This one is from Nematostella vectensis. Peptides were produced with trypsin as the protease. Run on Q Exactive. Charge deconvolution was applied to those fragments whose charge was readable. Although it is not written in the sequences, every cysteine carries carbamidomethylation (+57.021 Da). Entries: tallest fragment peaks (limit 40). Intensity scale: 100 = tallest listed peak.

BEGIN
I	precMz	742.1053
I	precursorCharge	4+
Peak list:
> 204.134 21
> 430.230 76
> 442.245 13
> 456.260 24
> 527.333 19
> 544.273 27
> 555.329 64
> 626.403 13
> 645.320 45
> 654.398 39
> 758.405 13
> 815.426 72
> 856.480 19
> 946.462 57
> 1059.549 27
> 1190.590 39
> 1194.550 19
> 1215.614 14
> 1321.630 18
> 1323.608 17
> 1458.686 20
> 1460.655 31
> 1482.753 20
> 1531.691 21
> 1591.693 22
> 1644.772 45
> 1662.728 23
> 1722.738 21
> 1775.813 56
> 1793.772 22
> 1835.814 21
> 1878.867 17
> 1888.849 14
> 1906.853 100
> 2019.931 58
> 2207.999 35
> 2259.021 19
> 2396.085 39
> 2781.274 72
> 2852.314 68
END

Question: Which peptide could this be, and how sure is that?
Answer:
#1 IASNIAHDEGWLAEHMMIMGLTNPEGK	near certain

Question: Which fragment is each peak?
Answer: 204.134: y2, 430.230: y4, 544.273: y5, 645.320: y6, 758.405: y7, 815.426: y8, 946.462: y9, 1059.549: y10, 1190.590: y11, 1194.550: b11, 1321.630: y12, 1458.686: y13, 1644.772: b15, 1775.813: b16, 1878.867: a17, 1888.849: b17-H2O, 1906.853: b17, 2019.931: b18, 2207.999: b20, 2259.021: y20, 2396.085: y21, 2781.274: y25, 2852.314: y26